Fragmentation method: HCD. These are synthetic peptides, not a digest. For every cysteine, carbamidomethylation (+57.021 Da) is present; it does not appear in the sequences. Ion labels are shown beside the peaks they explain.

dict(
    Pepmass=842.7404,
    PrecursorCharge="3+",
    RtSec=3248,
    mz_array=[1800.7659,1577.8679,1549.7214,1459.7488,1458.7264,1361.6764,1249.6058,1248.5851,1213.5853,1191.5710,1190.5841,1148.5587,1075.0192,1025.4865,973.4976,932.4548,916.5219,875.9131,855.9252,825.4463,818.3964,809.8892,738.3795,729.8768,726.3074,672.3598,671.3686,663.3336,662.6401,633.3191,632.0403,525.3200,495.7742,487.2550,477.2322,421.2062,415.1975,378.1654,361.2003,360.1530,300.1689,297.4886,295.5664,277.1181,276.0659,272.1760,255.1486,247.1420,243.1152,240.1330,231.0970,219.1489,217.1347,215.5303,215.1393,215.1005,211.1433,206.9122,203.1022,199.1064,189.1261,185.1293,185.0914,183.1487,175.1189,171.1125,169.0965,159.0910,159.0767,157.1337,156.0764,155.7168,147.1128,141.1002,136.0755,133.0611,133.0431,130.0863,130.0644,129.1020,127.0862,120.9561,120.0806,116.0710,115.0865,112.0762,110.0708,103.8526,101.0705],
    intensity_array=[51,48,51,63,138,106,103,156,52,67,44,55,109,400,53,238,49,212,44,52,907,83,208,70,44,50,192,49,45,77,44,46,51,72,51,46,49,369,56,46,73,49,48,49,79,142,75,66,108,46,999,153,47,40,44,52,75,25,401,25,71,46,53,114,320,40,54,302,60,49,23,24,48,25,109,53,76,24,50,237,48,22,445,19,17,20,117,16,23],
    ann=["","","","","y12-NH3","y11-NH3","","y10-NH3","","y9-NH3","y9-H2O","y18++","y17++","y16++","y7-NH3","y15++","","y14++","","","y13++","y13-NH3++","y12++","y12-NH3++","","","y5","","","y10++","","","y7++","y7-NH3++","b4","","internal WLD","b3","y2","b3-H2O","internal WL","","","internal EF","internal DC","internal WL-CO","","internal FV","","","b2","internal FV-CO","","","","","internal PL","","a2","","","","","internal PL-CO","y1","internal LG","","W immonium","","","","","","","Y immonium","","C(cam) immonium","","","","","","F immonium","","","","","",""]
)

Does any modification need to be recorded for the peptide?
No, none to report.

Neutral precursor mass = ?
Take the m/z, subtract 1.00728, multiply what remains by 3, and you get 2525.199 Da.

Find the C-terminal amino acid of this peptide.
R, that is, arginine.

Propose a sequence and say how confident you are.
TEFVWLDCPLGSMYRPVNWR
P(correct): 99%

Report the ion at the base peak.
m/z 231.0970, ion b2, the first 2 residues (TE), charge 1+.

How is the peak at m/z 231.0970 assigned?
The m/z 231.0970 peak is b2, meaning the first 2 residues (TE), charge 1+.

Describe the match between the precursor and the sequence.
theoretical_mz=842.7401; error=+0.4 ppm.

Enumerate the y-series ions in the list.
y1, y2, y5, y7, y10, y12, y13, y14, y15, y16, y17 and y18.